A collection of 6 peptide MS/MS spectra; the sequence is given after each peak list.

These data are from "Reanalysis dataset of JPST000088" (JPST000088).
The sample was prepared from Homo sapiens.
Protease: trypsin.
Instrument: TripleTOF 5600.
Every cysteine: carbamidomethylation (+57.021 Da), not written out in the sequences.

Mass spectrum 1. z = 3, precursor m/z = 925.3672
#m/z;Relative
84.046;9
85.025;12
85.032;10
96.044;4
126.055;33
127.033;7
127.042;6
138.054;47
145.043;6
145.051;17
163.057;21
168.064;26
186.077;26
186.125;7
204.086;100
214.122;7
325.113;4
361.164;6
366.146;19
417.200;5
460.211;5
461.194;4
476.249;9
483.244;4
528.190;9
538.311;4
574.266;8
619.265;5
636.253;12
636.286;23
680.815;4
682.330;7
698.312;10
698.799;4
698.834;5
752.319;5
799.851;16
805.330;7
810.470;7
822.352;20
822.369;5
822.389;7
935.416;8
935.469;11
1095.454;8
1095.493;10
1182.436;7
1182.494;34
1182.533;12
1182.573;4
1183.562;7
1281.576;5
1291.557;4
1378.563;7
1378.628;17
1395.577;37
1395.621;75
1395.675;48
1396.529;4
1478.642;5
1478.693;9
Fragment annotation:
mz,ion
138.054,HexNAc fragment oxonium
168.064,HexNAc-2H2O oxonium
186.077,HexNAc-H2O oxonium
186.125,a2
204.086,HexNAc oxonium
214.122,b2
366.146,HexHexNAc oxonium
476.249,y4
528.190,Hex2HexNAc oxonium
574.266,b5
636.286,y5
698.312,Y0²⁺
799.851,Y1²⁺
805.330,y6-NH3
822.352,y6
1095.454,y8
1182.494,y9
1281.576,y10
1395.621,Y0
Proposed sequence: N(HexNAc2Hex6)VSCLWCNTNK
Confidence in the match: fairly confident
Matched intensity: 53%

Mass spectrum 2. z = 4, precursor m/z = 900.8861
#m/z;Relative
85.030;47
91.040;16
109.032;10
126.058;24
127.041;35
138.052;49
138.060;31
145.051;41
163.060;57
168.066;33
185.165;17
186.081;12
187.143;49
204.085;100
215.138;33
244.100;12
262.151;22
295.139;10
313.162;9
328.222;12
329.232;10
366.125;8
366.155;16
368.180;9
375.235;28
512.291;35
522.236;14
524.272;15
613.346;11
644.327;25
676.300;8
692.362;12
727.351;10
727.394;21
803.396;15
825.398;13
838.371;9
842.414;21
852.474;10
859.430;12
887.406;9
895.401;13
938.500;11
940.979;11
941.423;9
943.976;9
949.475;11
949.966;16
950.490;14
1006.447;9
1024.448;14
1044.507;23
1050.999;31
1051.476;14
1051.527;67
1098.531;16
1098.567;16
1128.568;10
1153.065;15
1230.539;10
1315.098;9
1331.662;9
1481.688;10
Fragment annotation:
mz,ion
168.066,HexNAc-2H2O oxonium
187.143,a2
204.085,HexNAc oxonium
215.138,b2
262.151,y2
328.222,b3
375.235,y3
512.291,y4
613.346,y5
727.394,y6
842.414,y14²⁺
949.475,Y0²⁺
1050.999,Y1²⁺
1128.568,y9
Proposed sequence: TILVDNNTWNNTHISR, carrying an N-glycan of composition HexNAc2Hex8 (+1702.581 Da) at an undetermined site
Confidence in the match: fairly confident

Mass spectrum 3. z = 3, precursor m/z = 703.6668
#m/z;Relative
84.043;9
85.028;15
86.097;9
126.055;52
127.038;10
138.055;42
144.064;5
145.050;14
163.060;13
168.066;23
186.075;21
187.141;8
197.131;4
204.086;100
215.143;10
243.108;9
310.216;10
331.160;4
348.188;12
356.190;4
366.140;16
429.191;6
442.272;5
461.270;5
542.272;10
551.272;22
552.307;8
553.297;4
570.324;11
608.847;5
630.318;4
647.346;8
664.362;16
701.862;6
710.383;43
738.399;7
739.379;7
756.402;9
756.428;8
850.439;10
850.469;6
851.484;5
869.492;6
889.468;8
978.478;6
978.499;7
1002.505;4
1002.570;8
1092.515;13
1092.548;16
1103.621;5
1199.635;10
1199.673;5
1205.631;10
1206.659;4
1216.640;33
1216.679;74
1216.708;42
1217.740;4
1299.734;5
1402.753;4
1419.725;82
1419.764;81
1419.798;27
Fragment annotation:
mz,ion
86.097,imm(L/I)
138.055,HexNAc fragment oxonium
144.064,HexNAc fragment oxonium
168.066,HexNAc-2H2O oxonium
186.075,HexNAc-H2O oxonium
187.141,a2
197.131,b2-H2O
204.086,HexNAc oxonium
215.143,b2
243.108,internal-NQ
310.216,b3-H2O
331.160,y3-NH3
348.188,y3
366.140,HexHexNAc oxonium
429.191,internal-NQW
442.272,b4
461.270,y4
542.272,internal-INQW
552.307,y9²⁺
553.297,b5-NH3
570.324,b5
608.847,Y0²⁺
630.318,y5-NH3
647.346,y5
710.383,Y1²⁺
738.399,b6-H2O
739.379,b6-NH3
756.402,b6
851.484,b7-H2O
869.492,b7
889.468,y7
1216.679,Y0
1419.764,Y1
Proposed sequence: LTINQWISN(HexNAc2Hex3)K
Confidence in the match: fairly confident
Matched intensity: 55%

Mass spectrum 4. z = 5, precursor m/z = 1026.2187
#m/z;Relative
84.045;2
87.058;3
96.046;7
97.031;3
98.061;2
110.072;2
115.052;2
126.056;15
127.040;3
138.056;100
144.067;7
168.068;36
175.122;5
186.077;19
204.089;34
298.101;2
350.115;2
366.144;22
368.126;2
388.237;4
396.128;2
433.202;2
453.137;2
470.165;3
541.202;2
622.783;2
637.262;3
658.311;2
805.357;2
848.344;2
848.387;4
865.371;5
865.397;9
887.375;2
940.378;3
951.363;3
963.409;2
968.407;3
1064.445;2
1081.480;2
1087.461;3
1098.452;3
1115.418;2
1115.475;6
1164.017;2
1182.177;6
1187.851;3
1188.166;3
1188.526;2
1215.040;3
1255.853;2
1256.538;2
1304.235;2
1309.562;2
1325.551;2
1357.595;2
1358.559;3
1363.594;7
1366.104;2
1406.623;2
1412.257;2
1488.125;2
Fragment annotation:
mz,ion
84.045,imm(E-H2O)
110.072,imm(H)
115.052,b2
138.056,HexNAc fragment oxonium
144.067,HexNAc fragment oxonium
168.068,HexNAc-2H2O oxonium
175.122,y1
186.077,HexNAc-H2O oxonium
204.089,HexNAc oxonium
298.101,internal-CH
366.144,HexHexNAc oxonium
388.237,y3
433.202,y7²⁺
470.165,b6-NH3
541.202,b7-NH3
805.357,y13²⁺
865.397,y7
951.363,b10-NH3
963.409,y8-NH3
968.407,b10
1064.445,y9-NH3
1081.480,y9
1098.452,b11-NH3
1115.475,b11
1187.851,Y1³⁺
1304.235,Y2+Fuc³⁺
1309.562,Y3³⁺
1358.559,y11
1363.594,Y4³⁺
Proposed sequence: GGNSNGALCHFPFLYNNHNYTDCTSEGRR plus an N-glycan near 1769 Da; its composition is open
Confidence in the match: fairly confident

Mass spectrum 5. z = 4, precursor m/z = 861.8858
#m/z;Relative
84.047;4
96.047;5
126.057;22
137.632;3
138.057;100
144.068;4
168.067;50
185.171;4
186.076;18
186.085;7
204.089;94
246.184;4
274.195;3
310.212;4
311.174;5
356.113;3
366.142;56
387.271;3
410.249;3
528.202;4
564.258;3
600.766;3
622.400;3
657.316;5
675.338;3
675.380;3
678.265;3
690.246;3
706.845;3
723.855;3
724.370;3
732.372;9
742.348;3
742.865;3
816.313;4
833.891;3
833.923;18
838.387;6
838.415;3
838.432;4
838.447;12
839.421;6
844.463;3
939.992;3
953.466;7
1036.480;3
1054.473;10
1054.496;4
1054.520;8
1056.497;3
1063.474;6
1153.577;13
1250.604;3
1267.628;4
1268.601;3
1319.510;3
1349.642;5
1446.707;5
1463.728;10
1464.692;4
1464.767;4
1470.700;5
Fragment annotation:
mz,ion
138.057,HexNAc fragment oxonium
144.068,HexNAc fragment oxonium
168.067,HexNAc-2H2O oxonium
186.076,HexNAc-H2O oxonium
204.089,HexNAc oxonium
310.212,b3
311.174,internal-PVN
366.142,HexHexNAc oxonium
387.271,y3
528.202,Hex2HexNAc oxonium
622.400,b6
675.338,y11-NH3²⁺
723.855,y12-NH3²⁺
732.372,y12²⁺
838.432,y6
838.447,Y0²⁺
939.992,Y1²⁺
953.466,y7
1036.480,y8-H2O
1054.496,y8
1153.577,y9
1250.604,y10-NH3
1267.628,y10
1349.642,y11-NH3
1446.707,y12-NH3
1463.728,y12
Proposed sequence: VLPVNVTDYCQLVR, glycosylated (about 1769 Da of glycan, composition uncertain)
Confidence in the match: fairly confident

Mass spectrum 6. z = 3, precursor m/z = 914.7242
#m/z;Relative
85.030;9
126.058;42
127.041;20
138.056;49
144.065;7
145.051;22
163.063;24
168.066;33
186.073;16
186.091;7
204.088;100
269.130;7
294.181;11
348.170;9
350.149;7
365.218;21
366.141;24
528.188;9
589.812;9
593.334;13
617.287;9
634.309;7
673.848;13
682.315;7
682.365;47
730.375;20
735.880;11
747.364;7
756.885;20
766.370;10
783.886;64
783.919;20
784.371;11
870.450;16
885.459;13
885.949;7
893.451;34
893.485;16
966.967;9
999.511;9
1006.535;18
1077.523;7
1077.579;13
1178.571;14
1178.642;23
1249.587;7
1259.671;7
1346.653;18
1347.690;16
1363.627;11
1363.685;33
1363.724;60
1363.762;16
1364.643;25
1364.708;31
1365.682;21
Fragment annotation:
mz,ion
138.056,HexNAc fragment oxonium
144.065,HexNAc fragment oxonium
168.066,HexNAc-2H2O oxonium
186.073,HexNAc-H2O oxonium
204.088,HexNAc oxonium
294.181,y2
365.218,y3
366.141,HexHexNAc oxonium
528.188,Hex2HexNAc oxonium
589.812,y10²⁺
593.334,y5
617.287,b6-NH3
634.309,b6
682.365,Y0²⁺
730.375,y6
783.886,Y1²⁺
870.450,b8
893.451,y7
1006.535,y8
1077.579,y9
1178.642,y10
1363.685,Y0
Proposed sequence: N(HexNAc2Hex6)ATALYHVEAFK
Confidence in the match: fairly confident
Matched intensity: 52%